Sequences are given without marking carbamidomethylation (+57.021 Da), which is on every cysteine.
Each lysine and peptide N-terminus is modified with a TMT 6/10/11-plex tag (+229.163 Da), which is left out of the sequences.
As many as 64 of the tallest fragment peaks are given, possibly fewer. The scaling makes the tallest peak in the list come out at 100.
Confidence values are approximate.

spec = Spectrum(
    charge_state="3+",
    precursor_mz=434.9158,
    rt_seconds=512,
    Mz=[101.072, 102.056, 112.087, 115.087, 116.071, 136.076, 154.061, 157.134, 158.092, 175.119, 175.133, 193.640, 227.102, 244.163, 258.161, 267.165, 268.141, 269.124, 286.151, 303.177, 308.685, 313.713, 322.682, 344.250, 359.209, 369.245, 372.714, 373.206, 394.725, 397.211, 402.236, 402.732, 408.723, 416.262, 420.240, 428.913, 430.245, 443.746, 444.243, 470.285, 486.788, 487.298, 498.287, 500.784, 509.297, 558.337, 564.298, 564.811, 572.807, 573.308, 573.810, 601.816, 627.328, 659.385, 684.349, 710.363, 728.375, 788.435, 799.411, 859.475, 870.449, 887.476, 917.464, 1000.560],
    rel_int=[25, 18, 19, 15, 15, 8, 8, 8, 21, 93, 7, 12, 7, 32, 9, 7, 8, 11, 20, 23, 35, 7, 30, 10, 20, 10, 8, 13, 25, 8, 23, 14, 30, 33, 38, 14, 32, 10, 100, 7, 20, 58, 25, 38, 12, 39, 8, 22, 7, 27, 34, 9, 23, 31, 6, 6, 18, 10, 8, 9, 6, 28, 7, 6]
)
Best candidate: REETAALQR - 99%
Elemental formula: C51[13C]4H96N17[15N]O18
Theoretical neutral mass: 1301.7255 Da
Precursor mass error: +0.1 ppm
Intensity explained: 60%
Backbone bonds with an ion: 8 of 8
Measured neutral mass: 1301.726 Da
Residues whose order the peaks leave open: none
Interpreted peaks:
175.12  y(1)
303.18  y(2)
416.26  y(3)
487.30  y(4)
558.34  y(5)
659.39  y(6)
788.44  y(7)
917.46  y(8)
193.64  b(1)(2+)
258.16  b(2)(2+)
322.68  b(3)(2+)
373.21  b(4)(2+)
408.72  b(5)(2+)
887.48  b(6)
444.24  b(6)(2+)
1000.56  b(7)
500.78  b(7)(2+)
564.81  b(8)(2+)
158.09  y(1)-NH3
286.15  y(2)-NH3
498.29  b(2)-NH3
627.33  b(3)-NH3
728.38  b(4)-NH3
799.41  b(5)-NH3
870.45  b(6)-NH3
428.91  precursor-H2O(3+)
101.07  immonium Q
102.06  immonium E
112.09  immonium R-NH3

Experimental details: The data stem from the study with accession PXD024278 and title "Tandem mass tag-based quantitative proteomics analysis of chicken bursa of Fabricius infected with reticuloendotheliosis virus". Derived from Gallus gallus. Experimental condition: strain: specific-pathogen-free chicken; material: bursa of Fabricius; fraction: 5. Digestion was done with trypsin. MS/MS on Q Exactive Plus, fragmentation by HCD.